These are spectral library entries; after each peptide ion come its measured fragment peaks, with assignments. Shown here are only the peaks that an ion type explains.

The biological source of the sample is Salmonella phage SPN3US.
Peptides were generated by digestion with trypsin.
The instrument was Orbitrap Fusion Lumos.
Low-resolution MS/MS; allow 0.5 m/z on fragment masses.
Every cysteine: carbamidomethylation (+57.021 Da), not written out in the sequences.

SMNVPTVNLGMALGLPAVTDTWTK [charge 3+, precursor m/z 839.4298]
(147.2 16) y1
(159.1 19) imm. W
(201.1 30) b2-H2O
(333.1 59) b3
(404.2 30) a4
(432.2 36) b4
(433.2 14) b4 isotope
(434.2 16) y3
(509.7 34) y9²⁺
(535.4 17) y4
(711.4 14) b7-H2O
(751.4 21) y6
(834.4 37) b17²⁺
(850.4 24) y7
(921.5 14) y8
(1018.5 100) y9
(1019.5 68) y9 isotope
(1188.7 18) y11
Confidence: very high, 99%

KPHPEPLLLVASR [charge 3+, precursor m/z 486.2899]
(110.1 11) imm. H
(175.2 24) y1
(209.2 7) b2-NH3
(226.2 26) b2
(244.2 10) y2-H2O
(245.2 14) y2-NH3
(262.2 13) y2
(333.2 55) y3
(343.8 46) b6²⁺
(345.2 13) b3-H2O
(346.2 14) b3-NH3
(363.3 24) b3
(386.3 15) y7²⁺
(400.3 12) b7²⁺
(414.3 6) y4-H2O
(415.3 7) y4-NH3
(432.3 100) y4
(433.2 11) y4 isotope
(442.3 7) b4-H2O
(456.9 17) b8²⁺
(460.3 12) b4
(545.4 91) y5
(546.3 13) y5 isotope
(571.3 7) b5-H2O
(589.3 21) b5
(658.4 44) y6
(686.4 9) b6
(771.5 11) y7
(781.6 7) b7-H2O
(799.5 41) b7
(800.5 12) b7 isotope
(868.6 8) y8
(912.5 28) b8
Confidence: high, 90%

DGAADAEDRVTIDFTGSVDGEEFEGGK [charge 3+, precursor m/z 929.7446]
(120.1 40) imm. F
(147.1 18) y1
(173.0 45) b2
(243.2 50) y3-H2O
(244.1 100) b3
(261.3 32) y3
(372.2 19) y4-H2O
(390.2 21) y4
(412.3 17) b5-H2O
(537.4 19) y5
(630.3 20) b7
(666.4 23) y6
(852.4 32) y8
(967.4 23) y9
Confidence: very high, 99%

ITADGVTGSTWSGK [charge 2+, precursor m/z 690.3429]
(129.2 19) y1-H2O
(147.2 12) y1
(159.1 9) imm. W
(187.2 70) a2 or y2-NH3
(197.2 47) b2-H2O
(204.2 18) y2
(215.2 46) b2
(258.2 8) a3
(268.3 23) b3-H2O
(291.2 31) y3
(373.2 8) a4
(401.2 8) b4
(430.3 8) a5
(458.3 6) b5
(477.3 28) y4
(529.4 6) a6
(578.3 18) y5
(665.3 15) y6
(722.4 44) y7
(723.3 5) y7 isotope
(823.4 100) y8
(824.4 14) y8 isotope
(922.5 14) y9
(979.5 36) y10
(1094.5 27) y11
(1165.5 31) y12
(1166.4 7) y12 isotope
(1266.7 8) y13
Confidence: very high, 99%